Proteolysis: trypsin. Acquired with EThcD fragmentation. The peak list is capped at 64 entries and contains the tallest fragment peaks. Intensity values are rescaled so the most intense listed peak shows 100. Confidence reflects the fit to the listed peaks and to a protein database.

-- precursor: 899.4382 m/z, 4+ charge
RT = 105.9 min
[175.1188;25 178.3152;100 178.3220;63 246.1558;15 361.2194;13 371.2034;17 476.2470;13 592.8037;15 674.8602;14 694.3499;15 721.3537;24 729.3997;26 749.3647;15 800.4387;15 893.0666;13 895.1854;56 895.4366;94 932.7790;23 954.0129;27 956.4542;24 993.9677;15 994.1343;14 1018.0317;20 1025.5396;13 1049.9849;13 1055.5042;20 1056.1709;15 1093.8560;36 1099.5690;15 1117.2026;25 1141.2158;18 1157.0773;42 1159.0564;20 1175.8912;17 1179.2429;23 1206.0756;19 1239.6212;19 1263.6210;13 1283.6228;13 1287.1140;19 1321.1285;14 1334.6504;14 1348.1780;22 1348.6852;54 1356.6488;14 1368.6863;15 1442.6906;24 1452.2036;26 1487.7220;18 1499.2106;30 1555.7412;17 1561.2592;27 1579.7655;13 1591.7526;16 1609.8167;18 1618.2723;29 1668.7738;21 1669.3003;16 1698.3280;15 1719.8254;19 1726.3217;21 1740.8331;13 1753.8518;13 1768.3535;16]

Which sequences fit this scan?
KNTDFAAFIGAQSLQKPAEYDDPDATANANLAAR (prob. 0.90)

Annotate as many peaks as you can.
175.1188: y1
246.1558: y2
361.2194: c3
476.2470: c4
592.8037: y12++
694.3499: c6
729.3997: y7
800.4387: y8
895.1854: prec-NH3++++
895.4366: b8
993.9677: z19++
994.1343: b28+++
1018.0317: c19++
1025.5396: c9
1099.5690: c20++
1117.2026: b32+++
1157.0773: c21++
1206.0756: b22++
1368.6863: c13
1499.2106: c28++
1591.7526: c30++
1609.8167: c15
1618.2723: z31++

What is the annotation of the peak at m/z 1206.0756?
m/z 1206.0756 is assigned as b22++, that is, the first 22 residues (KNTDFAAFIGAQSLQKPAEYDD), charge 2+.

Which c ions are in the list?
c3, c4, c6, c9, c13, c15, c19, c20, c21, c28 and c30.

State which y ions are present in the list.
y1, y2, y7, y8 and y12.